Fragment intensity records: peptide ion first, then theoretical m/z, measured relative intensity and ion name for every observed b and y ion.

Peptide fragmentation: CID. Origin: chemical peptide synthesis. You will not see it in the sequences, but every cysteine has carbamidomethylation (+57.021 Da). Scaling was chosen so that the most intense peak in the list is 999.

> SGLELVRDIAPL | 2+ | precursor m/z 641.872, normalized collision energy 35
229.155 350 = y2,
300.192 90 = y3,
492.280 10 = b9^2+,
500.271 20 = b5,
513.303 30 = y9^2+,
527.798 50 = b10^2+,
528.303 80 = y5,
569.845 20 = y10^2+,
576.325 70 = b11^2+,
598.356 10 = y11^2+,
599.340 40 = b6,
684.404 50 = y6,
755.441 20 = b7,
783.472 40 = y7,
896.556 20 = y8,
983.552 240 = b9,
1054.589 999 = b10

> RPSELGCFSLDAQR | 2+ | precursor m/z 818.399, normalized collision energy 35
254.161 40 = b2,
303.178 20 = y2,
341.193 20 = b3,
374.215 709 = y3,
470.236 90 = b4,
474.224 20 = b8^2+,
489.242 110 = y4,
517.740 20 = b9^2+,
574.282 20 = b10^2+,
583.320 50 = b5,
602.326 30 = y5,
631.795 30 = b11^2+,
640.341 40 = b6,
648.306 20 = y11^2+,
667.314 50 = b12^2+,
689.358 50 = y6,
731.343 30 = b13^2+,
740.348 20 = y13^2+,
800.372 659 = b7,
836.426 30 = y7,
947.440 80 = b8,
996.457 20 = y8,
1034.472 70 = b9,
1053.478 60 = y9,
1147.556 110 = b10,
1166.562 130 = y10,
1262.583 999 = b11,
1295.605 40 = y11,
1333.620 60 = b12,
1382.637 80 = y12,
1461.679 110 = b13,
1479.690 140 = y13

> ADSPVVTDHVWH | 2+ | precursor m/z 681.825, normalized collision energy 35
342.156 50 = y2,
441.224 30 = y3,
447.217 20 = y7^2+,
470.225 40 = b5,
496.751 20 = y8^2+,
545.277 470 = y9^2+,
569.293 70 = b6,
578.283 70 = y4,
588.793 999 = y10^2+,
604.291 20 = b11^2+,
646.307 50 = y11^2+,
670.341 10 = b7,
693.310 50 = y5,
785.368 20 = b8,
794.358 250 = y6,
893.426 200 = y7,
922.427 30 = b9,
992.495 50 = y8,
1021.495 90 = b10,
1089.548 90 = y9,
1207.574 110 = b11

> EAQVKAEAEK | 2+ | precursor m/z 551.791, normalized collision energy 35
276.155 143 = y2,
329.146 357 = b3,
347.193 428 = y3,
387.721 143 = y7^2+,
428.214 285 = b4,
451.751 285 = y8^2+,
476.235 214 = y4,
478.738 71 = b9^2+,
487.269 999 = y9^2+,
547.272 214 = y5,
627.346 71 = b6,
675.367 856 = y6,
756.389 357 = b7,
774.436 571 = y7,
902.494 214 = y8,
956.468 357 = b9

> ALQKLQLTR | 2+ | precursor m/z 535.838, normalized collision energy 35
175.119 50 = y1,
185.128 80 = b2,
259.158 30 = y4^2+,
276.167 160 = y2,
277.687 10 = b5^2+,
313.187 120 = b3,
379.748 90 = y6^2+,
389.251 260 = y3,
441.282 60 = b4,
443.777 240 = y7^2+,
448.782 20 = b8^2+,
500.319 210 = y8^2+,
517.309 549 = y4,
554.366 160 = b5,
630.393 999 = y5,
682.425 70 = b6,
758.488 699 = y6,
795.509 80 = b7,
886.547 280 = y7,
896.556 60 = b8

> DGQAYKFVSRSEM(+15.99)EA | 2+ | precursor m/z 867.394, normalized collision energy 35
301.114 30 = b3,
366.133 30 = y3,
372.151 70 = b4,
535.215 80 = b5,
536.242 10 = y9^2+,
576.793 20 = b10^2+,
582.208 10 = y5,
600.290 20 = y10^2+,
620.309 20 = b11^2+,
663.310 20 = b6,
681.822 50 = y11^2+,
684.831 120 = b12^2+,
717.340 80 = y12^2+,
738.309 60 = y6,
758.348 80 = b13^2+,
781.369 30 = y13^2+,
810.378 999 = b7,
822.870 260 = b14^2+,
825.341 230 = y7,
909.446 90 = b8,
924.409 190 = y8,
996.479 30 = b9,
1071.478 420 = y9,
1152.580 70 = b10,
1199.573 200 = y10,
1239.612 20 = b11,
1362.636 80 = y11,
1368.654 50 = b12,
1433.673 30 = y12

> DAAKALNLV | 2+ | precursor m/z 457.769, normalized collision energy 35
187.071 180 = b2,
229.124 10 = b5^2+,
231.170 160 = y2,
258.108 90 = b3,
342.687 50 = b7^2+,
345.213 330 = y3,
386.203 90 = b4,
399.229 999 = b8^2+,
529.334 70 = y5,
570.325 579 = b6,
657.429 170 = y6,
684.367 609 = b7,
728.466 310 = y7,
797.452 709 = b8,
799.504 10 = y8

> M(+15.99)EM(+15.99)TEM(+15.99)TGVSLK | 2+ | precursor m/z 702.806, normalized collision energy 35
260.197 125 = y2,
277.085 187 = b2,
347.229 999 = y3,
424.121 250 = b3,
440.726 16 = y8^2+,
446.297 156 = y4,
491.250 16 = y9^2+,
503.319 359 = y5,
525.168 109 = b4,
564.767 125 = y10^2+,
604.366 390 = y6,
629.289 94 = y11^2+,
654.211 203 = b5,
751.402 453 = y7,
801.246 125 = b6,
880.444 375 = y8,
902.294 94 = b7,
959.315 78 = b8,
981.492 687 = y9,
1058.384 562 = b9,
1128.527 593 = y10,
1145.416 109 = b10,
1257.570 47 = y11,
1258.500 125 = b11